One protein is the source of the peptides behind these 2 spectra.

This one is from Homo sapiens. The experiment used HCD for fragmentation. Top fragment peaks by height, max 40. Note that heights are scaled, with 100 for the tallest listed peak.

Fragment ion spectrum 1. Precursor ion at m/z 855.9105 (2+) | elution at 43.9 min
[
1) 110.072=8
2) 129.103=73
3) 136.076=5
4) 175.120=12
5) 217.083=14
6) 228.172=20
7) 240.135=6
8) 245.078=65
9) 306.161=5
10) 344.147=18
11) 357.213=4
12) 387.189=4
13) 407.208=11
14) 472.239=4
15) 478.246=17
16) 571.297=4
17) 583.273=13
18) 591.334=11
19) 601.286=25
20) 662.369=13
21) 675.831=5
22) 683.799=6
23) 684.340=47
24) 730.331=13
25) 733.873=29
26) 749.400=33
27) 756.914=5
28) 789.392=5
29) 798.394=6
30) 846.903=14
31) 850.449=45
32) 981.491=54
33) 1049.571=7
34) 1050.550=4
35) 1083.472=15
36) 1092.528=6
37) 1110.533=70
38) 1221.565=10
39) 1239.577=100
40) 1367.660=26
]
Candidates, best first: {"EDVKEEMTSALATMR": 0.98}
Assignments: y11 1239.58 | y10 1110.53 | b2 245.08 | y9 981.49 | y12²⁺ 684.34 | y8 850.45 | y7 749.40 | y13²⁺ 733.87 | y12 1367.66 | b5 601.29 | int. VK 228.17 | b3 344.15 | y4 478.25 | parent-H2O²⁺ 846.90 | a2 217.08 | b6 730.33 | b5-H2O 583.27 | y6 662.37 | y1 175.12 | y3 407.21 | y5 591.33 | y11-H2O 1221.57 | y10-H2O 1092.53 | y12-NH3²⁺ 675.83 | y2 306.16 | int. KEE 387.19 | int. VKE 357.21 | b4 472.24

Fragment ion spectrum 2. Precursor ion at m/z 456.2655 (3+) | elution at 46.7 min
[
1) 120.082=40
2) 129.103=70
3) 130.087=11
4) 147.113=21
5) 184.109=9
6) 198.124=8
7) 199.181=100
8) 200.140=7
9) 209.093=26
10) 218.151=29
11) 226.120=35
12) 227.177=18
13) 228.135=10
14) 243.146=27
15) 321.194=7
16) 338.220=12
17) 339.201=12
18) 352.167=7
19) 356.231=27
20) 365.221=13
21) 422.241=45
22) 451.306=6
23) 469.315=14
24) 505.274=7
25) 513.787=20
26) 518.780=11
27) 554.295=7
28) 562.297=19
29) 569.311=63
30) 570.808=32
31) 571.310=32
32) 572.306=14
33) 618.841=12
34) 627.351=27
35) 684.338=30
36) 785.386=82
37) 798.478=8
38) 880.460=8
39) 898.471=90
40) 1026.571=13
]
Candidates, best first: {"[+43.0058]-AILKLTDFGFAK": 0.99}
Assignments: int. IL-CO 199.18 | y8 898.47 | y7 785.39 | y1-H2O 129.10 | y5 569.31 | y4 422.24 | imm(F) 120.08 | y6 684.34 | y2 218.15 | y1 147.11 | y9²⁺ 513.79 | int. IL 227.18 | b4 469.32 | y3 365.22 | y9 1026.57 | y1-NH3 130.09 | b2 228.14 | y8-H2O 880.46 | b7 798.48 | int. FGF 352.17 | a2 200.14 | y9-NH3²⁺ 505.27 | b4-H2O 451.31

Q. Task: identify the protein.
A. MAP kinase-activated protein kinase 2 (MAPKAPK2, P49137).

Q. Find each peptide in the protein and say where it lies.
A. AILKLTDFGFAK (201-212), EDVKEEMTSALATMR (350-364).

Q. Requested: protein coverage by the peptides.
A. That is 27 of 400 residues, so 7%.